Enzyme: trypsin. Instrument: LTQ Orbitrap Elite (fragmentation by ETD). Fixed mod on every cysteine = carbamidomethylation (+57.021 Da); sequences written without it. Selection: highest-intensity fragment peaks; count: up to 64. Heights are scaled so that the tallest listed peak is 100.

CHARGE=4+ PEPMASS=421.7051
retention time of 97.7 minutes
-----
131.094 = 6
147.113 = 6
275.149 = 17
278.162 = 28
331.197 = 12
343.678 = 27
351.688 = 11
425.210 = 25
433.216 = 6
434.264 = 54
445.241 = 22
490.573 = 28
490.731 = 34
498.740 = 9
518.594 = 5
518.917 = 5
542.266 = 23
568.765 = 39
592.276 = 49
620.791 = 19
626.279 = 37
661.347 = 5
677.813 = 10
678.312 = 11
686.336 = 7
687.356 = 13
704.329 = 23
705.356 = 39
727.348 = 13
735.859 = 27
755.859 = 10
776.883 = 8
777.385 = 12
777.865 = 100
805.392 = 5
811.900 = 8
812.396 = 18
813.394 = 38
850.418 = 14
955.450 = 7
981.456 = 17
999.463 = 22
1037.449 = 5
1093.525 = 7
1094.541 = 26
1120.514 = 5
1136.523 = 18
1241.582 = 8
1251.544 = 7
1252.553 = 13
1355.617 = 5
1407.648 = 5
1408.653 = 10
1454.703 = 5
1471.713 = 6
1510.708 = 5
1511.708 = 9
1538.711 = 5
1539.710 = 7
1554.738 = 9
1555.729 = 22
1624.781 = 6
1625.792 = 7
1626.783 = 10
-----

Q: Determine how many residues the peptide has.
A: The peptide is 13 residues long.

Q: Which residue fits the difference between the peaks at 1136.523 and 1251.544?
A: Spacing 115.021 -> aspartate (D), residue mass 115.027.

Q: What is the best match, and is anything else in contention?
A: DVVNM[Oxidation]LMYHDRFK
Confidence: almost certain, 99%

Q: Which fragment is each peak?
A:
- y1 +K, 147.113
- z1 +K, 131.094
- z2 +F, 278.162
- z3 +R, 434.264
- z4++ +D, 275.149
- z5++ +H, 343.678
- z6++ +Y, 425.210
- z7++ +M, 490.731
- z9++ +M[Oxidation]L, 620.791
- z10++ +N, 677.813
- z11++ +V, 727.348
- z12++ +V, 776.883
- c3 +DVV, 331.197
- c4 +N, 445.241
- c5 +M[Oxidation], 592.276
- c6 +L, 705.356
- c8 +MY, 999.463
- c9 +H, 1136.523
- c9++, 568.765
- c10 +D, 1251.544
- c10++, 626.279
- c11 +R, 1407.648
- c11++, 704.329
- c12++ +F, 777.865
- c12+++, 518.917
- z5+H, 687.356
- z6+H, 850.418
- z7+H, 981.456
- z8+H, 1094.541
- z9+H, 1241.582
- z10+H, 1355.617
- z10++ M+1, 678.312
- z12++ M+1, 777.385

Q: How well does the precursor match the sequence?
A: Calculation gives m/z 421.7050, hence an error of +0.2 ppm.

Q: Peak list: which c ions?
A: c3, c4, c5, c6, c8, c9, c10, c11 and c12.

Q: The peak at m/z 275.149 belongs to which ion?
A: m/z 275.149, ion z4++, the last 4 residues (DRFK), charge 2+.